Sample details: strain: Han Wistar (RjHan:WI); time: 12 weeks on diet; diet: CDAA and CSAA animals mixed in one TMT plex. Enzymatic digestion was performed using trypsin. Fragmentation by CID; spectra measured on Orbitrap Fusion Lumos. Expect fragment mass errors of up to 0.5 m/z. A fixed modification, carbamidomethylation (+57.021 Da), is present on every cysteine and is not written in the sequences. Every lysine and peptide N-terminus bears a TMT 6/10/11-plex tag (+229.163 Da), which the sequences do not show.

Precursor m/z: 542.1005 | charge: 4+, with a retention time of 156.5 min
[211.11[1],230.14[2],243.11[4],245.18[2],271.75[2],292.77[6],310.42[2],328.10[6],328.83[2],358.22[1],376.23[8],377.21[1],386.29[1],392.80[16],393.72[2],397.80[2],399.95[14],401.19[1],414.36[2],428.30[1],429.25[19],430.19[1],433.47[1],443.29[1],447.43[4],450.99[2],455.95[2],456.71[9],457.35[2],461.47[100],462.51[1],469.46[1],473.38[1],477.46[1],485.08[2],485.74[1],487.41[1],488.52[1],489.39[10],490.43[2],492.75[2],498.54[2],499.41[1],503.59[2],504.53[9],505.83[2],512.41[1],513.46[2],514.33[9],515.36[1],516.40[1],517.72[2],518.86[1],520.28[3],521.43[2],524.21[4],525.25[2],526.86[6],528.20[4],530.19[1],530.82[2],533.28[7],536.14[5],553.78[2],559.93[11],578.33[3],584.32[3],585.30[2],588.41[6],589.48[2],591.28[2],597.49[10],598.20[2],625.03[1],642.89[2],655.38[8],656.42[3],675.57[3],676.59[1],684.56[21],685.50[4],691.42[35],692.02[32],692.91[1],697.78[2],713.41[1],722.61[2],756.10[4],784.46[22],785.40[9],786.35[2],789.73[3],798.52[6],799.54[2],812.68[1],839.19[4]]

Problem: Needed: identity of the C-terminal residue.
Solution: The residue is lysine (K).

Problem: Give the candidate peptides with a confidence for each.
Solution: QAILEPEKPIVLK
Match probability: 0.99
Other candidates: none close

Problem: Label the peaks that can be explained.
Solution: 376.23: y1, 377.21: y1 isotope, 392.80: b5++, 399.95: y5++, 429.25: b2, 430.19: b2 isotope, 461.47: y8+++, 489.39: y2, 490.43: y2 isotope, 504.53: y9+++, 514.33: a3, 578.33: y6++, 588.41: y3, 589.48: y3 isotope, 642.89: y7++, 655.38: b4, 656.42: b4 isotope, 684.56: b8++, 691.42: y8++, 756.10: y9++, 784.46: b5, 785.40: b5 isotope, 798.52: y5, 799.54: y5 isotope, 839.19: b11++

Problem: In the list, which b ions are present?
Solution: b2, b4, b5, b8 and b11.

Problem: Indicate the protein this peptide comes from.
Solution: Cytochrome P450 3A2 (Cyp3a2, P05183), residues 481 to 493.

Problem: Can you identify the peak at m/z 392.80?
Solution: Ion b5++ is the peak at m/z 392.80: the first 5 residues (QAILE), charge 2+.

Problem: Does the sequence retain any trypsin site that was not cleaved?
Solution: Missed cleavages: none.